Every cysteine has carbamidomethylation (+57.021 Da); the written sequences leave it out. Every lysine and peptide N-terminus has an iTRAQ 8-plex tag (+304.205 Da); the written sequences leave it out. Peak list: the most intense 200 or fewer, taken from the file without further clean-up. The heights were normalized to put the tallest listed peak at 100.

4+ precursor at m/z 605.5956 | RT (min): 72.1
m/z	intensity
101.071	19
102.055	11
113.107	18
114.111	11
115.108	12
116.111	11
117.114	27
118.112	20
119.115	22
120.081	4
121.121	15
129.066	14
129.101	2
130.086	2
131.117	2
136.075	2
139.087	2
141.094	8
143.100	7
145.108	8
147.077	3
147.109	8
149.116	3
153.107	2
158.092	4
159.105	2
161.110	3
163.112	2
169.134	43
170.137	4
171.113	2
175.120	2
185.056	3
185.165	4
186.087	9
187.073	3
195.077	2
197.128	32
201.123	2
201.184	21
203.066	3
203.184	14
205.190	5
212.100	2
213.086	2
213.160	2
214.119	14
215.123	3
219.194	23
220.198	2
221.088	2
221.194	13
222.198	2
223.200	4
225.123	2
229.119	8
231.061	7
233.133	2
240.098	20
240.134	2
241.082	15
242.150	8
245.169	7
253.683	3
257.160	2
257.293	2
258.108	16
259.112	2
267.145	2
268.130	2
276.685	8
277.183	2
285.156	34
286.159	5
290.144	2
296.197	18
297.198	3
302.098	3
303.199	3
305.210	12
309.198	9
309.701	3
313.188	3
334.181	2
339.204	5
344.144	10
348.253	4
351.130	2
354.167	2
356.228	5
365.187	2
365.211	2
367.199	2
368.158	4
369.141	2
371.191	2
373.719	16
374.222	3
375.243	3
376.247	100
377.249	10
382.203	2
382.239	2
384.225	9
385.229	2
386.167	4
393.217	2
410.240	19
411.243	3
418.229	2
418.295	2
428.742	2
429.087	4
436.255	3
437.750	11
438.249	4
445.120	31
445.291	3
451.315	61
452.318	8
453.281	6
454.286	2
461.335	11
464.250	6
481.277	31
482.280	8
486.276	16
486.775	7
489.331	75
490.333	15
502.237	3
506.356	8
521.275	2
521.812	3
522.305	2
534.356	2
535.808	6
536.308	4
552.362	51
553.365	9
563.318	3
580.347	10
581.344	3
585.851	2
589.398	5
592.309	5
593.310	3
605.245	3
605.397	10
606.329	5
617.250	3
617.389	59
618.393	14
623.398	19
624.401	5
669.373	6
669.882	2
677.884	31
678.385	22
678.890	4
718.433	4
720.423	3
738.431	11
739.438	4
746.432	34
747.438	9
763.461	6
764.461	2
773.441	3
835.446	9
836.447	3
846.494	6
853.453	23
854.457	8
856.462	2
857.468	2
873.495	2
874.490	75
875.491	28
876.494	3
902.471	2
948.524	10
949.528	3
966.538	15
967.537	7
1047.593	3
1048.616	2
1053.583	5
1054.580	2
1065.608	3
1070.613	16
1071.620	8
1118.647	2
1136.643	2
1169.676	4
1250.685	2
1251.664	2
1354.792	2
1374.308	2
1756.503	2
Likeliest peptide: ALQEQPVVNAVIDDATK, probability 99%
PTMs: only the fixed ones
Molecular formula: C92[13C]14H179N27[15N]2O34
Mass error: -1.9 ppm
Backbone bonds with an ion: 15 of 16
Protein match: Dihydrolipoyllysine-residue succinyltransferase component of 2-oxoglutarate dehydrogenase complex, mitochondrial (Dlst, Q01205)
Protein positions: 292-308
Observed mass: 2418.353 Da
Peptide ends: one end was not made by the enzyme
Stretches of unproven order: P6-V7
Assigned peaks: 101.071 is Imm-Q; 102.055 is Imm-E; 113.107 is reporter; 114.111 is reporter; 115.108 is reporter; 116.111 is reporter; 117.114 is reporter; 118.112 is reporter; 119.115 is reporter; 121.121 is reporter; 158.092 is internal-NA-CO; 169.134 is internal-PV-CO; 170.137 is internal-PV-CO+i; 171.113 is internal-AV; 185.165 is internal-VI-CO; 186.087 is internal-NA; 187.073 is internal-DA; 197.128 is internal-PV; 201.123 is internal-ID-CO; 203.066 is internal-DD-CO; 213.160 is internal-VI; 214.119 is internal-VN; 215.123 is internal-VN+i; 229.119 is internal-ID; 231.061 is internal-DD; 240.098 is internal-QE-H2O; 242.150 is internal-LQ; 258.108 is internal-QE; 259.112 is internal-QE+i; 276.685 is y2²⁺; 277.183 is y2²⁺+i; 285.156 is internal-VNA; 286.159 is internal-VNA+i; 296.197 is internal-PVV; 297.198 is internal-PVV+i; 302.098 is internal-DDA; 303.199 is y3-H2O²⁺; 305.210 is intact tag; 313.188 is internal-VVN; 344.144 is internal-IDD; 348.253 is a1; 368.158 is internal-QEQ-H2O; 371.191 is internal-LQE; 376.247 is b1; 377.249 is b1+i; 384.225 is internal-VVNA; 385.229 is internal-VVNA+i; 386.167 is internal-QEQ; 410.240 is internal-PVVN; 411.243 is internal-PVVN+i; 418.229 is y5-H2O²⁺; 451.315 is y1; 452.318 is y1+i; 461.335 is a2; 481.277 is internal-PVVNA; 482.280 is internal-PVVNA+i; 489.331 is b2; 490.333 is b2+i; 534.356 is y2-H2O; 552.362 is y2; 553.365 is y2+i; 580.347 is internal-PVVNAV; 581.344 is internal-PVVNAV+i; 589.398 is a3; 605.397 is y3-H2O; 617.389 is b3; 618.393 is b3+i; 623.398 is y3; 624.401 is y3+i; 718.433 is a4; 720.423 is y4-H2O; 738.431 is y4; 739.438 is y4+i; 746.432 is b4; 747.438 is b4+i; 773.441 is y12²⁺; 835.446 is y5-H2O; 836.447 is y5-H2O+i; 846.494 is a5; 853.453 is y5; 854.457 is y5+i; 857.468 is b5-NH3; 874.490 is b5; 875.491 is b5+i; 876.494 is b5+2i; 948.524 is y6-H2O; 949.528 is y6-H2O+i; 966.538 is y6; 967.537 is y6+i; 1047.593 is y7-H2O; 1053.583 is b7-NH3; 1054.580 is b7-NH3+i; 1065.608 is y7; 1070.613 is b7; 1071.620 is b7+i; 1136.643 is y8; 1169.676 is b8; 1250.685 is y9

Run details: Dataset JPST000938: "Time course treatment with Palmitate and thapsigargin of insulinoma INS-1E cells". Biological source: Rattus rattus. The sample: material: INS-1E insulinoma cells; strain: INS-1E. Enzyme used for proteolysis: trypsin. MS/MS on LTQ Orbitrap Velos, fragmentation by HCD.